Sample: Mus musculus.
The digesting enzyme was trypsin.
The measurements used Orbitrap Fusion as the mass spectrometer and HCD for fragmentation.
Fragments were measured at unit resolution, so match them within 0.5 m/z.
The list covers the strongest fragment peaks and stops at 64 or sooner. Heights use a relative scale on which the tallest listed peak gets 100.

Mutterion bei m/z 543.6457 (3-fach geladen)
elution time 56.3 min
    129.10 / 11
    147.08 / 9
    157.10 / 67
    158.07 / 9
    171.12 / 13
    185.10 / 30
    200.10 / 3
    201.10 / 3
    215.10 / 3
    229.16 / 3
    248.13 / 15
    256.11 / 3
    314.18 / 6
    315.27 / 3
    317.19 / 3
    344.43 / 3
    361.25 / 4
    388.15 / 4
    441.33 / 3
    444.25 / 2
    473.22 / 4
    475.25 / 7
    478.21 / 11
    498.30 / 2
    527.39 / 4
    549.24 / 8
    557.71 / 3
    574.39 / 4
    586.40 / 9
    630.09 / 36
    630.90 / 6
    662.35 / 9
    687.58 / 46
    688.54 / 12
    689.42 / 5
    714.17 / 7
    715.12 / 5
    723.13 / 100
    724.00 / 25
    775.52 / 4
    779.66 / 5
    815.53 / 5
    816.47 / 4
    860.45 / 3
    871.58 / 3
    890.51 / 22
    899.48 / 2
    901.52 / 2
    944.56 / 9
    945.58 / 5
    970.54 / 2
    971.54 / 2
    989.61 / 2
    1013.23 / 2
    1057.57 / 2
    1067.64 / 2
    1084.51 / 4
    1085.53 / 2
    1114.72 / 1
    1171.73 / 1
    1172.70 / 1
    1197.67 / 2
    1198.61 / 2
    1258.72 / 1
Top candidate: ALADSGGIEKLVNITK [0.99]
Modifications: none | Calculated mass: 1627.9145 Da | Precursor mass error: +0.5 ppm | Matched intensity: 64% | Organism: Mus musculus | Observed mass: 1627.915 Da | Stretches of unproven order: K10-L11
What each peak is:
129.10,y1-H2O
147.08,y1
157.10,a2
185.10,b2
248.13,y2
256.11,b3
361.25,y3
475.25,y4
549.24,y10-NH3^2 or y10-H2O^2
574.39,y5
586.40,y11^2
630.09,y12^2
687.58,y13^2
723.13,y14^2
779.66,y15^2
815.53,y7
944.56,y8
945.58,y8+i
1057.57,y9
1114.72,y10
1171.73,y11
1258.72,y12